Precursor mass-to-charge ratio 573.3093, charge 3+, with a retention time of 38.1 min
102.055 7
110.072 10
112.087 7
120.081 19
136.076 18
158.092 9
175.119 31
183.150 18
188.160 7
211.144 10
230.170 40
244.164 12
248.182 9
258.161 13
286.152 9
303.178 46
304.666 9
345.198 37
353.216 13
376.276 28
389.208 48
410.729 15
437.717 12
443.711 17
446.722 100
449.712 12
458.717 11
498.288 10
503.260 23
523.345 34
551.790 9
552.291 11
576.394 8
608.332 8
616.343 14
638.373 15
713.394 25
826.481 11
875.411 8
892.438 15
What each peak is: y1 = 175.12, y2 = 303.18, y4 = 503.26, y5 = 616.34, y6 = 713.39, y7 = 826.48, b2^2 = 258.16, b4^2 = 389.21, b5 = 892.44, b5^2 = 446.72, b7^2 = 551.79, b8^2 = 608.33, y1-17 = 158.09, y2-17 = 286.15, b2-17 = 498.29, b5-17 = 875.41, b5-18^2 = 437.72, int LP-28 = 183.15, int LP = 211.14, immonium E = 102.06, immonium R-17 = 112.09, immonium F = 120.08, cleaved tag = 230.17, b7^2+i = 552.29
Peptide matches: {"[+229.1629]-REFDDLPLAEQR": "99%"}
Mods: a TMT 6/10/11-plex tag on the N-terminus
Molecular formula: C72[13C]4H121N20[15N]O24
Theoretical neutral mass: 1716.8998 Da
Mass error: +3.7 ppm
Bonds covered: 8 of 11
Taxon: Mus musculus
Specificity: one end was not made by the enzyme

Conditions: The sample derives from Mus musculus. The sample: strain: C57BL/6 background; material: tibialis anterior muscle; health: mixed: healthy and Duchenne muscular dystrophy models; time: 80 weeks of age; multiplexed genotypes: wild type, mdx, mdx52 (3 mice each); fraction: IEF fraction 35. Digestion of the proteins employed trypsin. Peptides were fragmented with HCD and the spectra were recorded on Q Exactive.